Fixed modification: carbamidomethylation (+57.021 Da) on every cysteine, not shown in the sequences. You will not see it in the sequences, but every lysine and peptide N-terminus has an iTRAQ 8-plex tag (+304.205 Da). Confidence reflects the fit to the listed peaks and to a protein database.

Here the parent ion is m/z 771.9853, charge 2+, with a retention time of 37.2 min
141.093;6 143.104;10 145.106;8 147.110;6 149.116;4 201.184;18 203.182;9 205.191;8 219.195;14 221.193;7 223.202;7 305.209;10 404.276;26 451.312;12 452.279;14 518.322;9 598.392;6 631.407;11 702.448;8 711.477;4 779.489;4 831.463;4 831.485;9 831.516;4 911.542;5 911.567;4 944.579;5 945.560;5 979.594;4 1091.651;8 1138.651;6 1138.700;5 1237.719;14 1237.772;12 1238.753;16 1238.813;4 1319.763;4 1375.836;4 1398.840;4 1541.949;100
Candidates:
  VNLAELFK with an M+1 precursor [90%]
PTMs: only the fixed ones
Precursor neutral mass: 1541.956 Da (M+1 peak)
Fragment matches: [(451.312, "y1"), (598.392, "y2"), (711.477, "y3"), (911.542, "y5"), (1138.700, "y7"), (404.276, "b1"), (518.322, "b2"), (631.407, "b3"), (702.448, "b4"), (831.485, "b5"), (944.579, "b6"), (1091.651, "b7"), (1541.949, "prec")]

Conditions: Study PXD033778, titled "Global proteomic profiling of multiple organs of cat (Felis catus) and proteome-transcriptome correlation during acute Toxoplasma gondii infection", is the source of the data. Sample species: Felis catus. The digest was prepared with trypsin. Acquisition instrument: TripleTOF 5600.